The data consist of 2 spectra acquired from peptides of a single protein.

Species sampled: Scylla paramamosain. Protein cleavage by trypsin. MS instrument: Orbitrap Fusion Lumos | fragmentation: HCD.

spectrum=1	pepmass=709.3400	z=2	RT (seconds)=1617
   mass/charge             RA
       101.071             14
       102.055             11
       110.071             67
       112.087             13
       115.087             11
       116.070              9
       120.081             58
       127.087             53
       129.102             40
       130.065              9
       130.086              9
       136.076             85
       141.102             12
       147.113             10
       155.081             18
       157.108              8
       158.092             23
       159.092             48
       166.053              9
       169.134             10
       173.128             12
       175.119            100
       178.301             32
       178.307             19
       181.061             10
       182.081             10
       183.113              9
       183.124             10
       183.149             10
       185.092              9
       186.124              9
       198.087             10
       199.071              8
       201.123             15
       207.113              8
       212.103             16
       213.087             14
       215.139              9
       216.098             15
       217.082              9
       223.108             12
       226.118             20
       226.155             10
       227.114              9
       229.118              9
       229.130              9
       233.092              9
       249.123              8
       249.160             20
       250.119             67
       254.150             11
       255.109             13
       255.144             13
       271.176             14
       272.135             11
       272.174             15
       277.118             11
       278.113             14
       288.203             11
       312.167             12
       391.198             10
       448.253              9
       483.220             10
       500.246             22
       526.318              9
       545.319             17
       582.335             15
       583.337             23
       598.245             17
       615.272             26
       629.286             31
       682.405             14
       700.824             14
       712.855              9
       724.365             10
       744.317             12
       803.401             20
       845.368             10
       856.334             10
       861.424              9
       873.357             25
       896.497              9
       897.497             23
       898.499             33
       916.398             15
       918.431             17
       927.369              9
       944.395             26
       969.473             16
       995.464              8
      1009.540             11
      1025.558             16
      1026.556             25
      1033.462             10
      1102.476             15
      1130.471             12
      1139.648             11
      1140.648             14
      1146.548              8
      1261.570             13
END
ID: RDIDDEEAWIR [high, 99%]
Ion assignments:
102.055 E immonium
112.087 R-NH3 immonium
157.108 y1-H2O
158.092 y1-NH3
159.092 W immonium
175.119 y1
255.109 b2-NH3
271.176 y2-NH3
272.135 b2
288.203 y2
483.220 b4-NH3
500.246 b4
545.319 y4
598.245 b5-NH3
615.272 b5
700.824 prec-NH3²⁺
744.317 b6
803.401 y6
845.368 a7
856.334 b7-NH3
873.357 b7
916.398 a8
918.431 y7
927.369 b8-NH3
944.395 b8
1033.462 y8
1102.476 a9
1130.471 b9
1146.548 y9
1261.570 y10

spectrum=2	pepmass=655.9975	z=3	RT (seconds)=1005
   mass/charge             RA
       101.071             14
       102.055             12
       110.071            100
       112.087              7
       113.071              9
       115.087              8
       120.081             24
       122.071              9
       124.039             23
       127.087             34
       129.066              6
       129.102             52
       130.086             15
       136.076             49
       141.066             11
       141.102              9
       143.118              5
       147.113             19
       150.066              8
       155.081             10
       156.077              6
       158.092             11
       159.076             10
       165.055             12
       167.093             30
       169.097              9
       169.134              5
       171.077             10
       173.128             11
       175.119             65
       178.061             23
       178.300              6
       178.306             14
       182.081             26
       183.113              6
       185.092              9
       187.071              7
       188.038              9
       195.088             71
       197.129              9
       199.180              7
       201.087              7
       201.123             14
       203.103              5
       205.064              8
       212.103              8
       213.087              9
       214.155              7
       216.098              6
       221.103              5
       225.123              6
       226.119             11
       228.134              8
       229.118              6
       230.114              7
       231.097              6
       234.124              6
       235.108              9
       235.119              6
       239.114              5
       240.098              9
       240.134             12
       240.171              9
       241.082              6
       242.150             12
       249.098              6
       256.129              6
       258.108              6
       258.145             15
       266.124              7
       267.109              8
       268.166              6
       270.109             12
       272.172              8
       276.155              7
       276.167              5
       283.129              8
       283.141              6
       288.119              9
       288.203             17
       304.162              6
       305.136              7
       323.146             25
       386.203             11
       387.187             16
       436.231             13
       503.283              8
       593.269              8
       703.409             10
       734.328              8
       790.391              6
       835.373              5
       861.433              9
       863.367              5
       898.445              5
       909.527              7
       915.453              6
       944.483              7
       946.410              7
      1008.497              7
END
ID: GHQLLQSGHFASAEVQEK [high, 99%]
Ion assignments:
101.071 Q immonium
102.055 E immonium
110.071 H immonium
120.081 F immonium
129.102 y1-H2O
130.086 y1-NH3
147.113 y1
167.093 a2
195.088 b2
212.103 int. ASA-H2O
230.114 int. ASA
258.145 y2-H2O
270.109 int. SAE-H2O
276.155 y2
288.119 int. SAE
305.136 b3-H2O
323.146 b3
386.203 y3-H2O
387.187 y3-NH3
436.231 b4
503.283 y4
790.391 y7
861.433 y8
1008.497 y9

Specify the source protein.
Spectrin alpha chain (O3P69_001268, A0AAW0UPI8).